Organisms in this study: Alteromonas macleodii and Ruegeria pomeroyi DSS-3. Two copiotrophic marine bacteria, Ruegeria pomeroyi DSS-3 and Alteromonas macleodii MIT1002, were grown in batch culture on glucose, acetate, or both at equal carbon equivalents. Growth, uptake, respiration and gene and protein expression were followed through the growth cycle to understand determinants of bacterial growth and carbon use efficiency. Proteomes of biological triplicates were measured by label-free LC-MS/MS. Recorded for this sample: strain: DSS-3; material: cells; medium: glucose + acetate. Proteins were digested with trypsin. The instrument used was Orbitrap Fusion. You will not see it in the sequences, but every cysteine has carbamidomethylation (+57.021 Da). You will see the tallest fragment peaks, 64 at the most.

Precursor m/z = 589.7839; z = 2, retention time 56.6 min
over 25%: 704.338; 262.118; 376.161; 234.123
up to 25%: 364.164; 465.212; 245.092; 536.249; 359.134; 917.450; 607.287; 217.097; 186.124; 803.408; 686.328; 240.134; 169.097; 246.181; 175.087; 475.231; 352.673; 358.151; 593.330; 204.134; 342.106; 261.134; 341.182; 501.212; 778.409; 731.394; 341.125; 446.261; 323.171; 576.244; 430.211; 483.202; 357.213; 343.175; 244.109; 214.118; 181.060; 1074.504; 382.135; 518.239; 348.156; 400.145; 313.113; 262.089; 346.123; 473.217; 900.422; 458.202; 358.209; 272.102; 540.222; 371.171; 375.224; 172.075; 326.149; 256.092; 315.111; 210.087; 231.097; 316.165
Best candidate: NFNVPAATCGK
Estimated confidence: 99%
Modified residues: only the fixed ones | Share of listed intensity explained: 77% | Bond coverage: 8 of 10 | Source protein: 3-oxoadipate CoA-succinyl transferase, alpha subunit (dxnG, Q5LNX1) | Position in protein: 174-184
Assignments: 169.097: internal PA, 186.124: y2-H2O, 204.134: y2, 214.118: internal NV, 234.123: a2, 240.134: internal PAA, 244.109: b2-H2O, 245.092: b2-NH3, 262.118: b2, 341.182: internal PAAT, 352.673: y7²⁺, 358.151: b3-H2O, 359.134: b3-NH3, 364.164: y3, 376.161: b3, 458.202: b4-NH3, 465.212: y4, 475.231: b4, 501.212: internal PAATC, 518.239: y5-H2O, 536.249: y5, 607.287: y6, 686.328: y7-H2O, 704.338: y7, 803.408: y8, 900.422: y9-NH3, 917.450: y9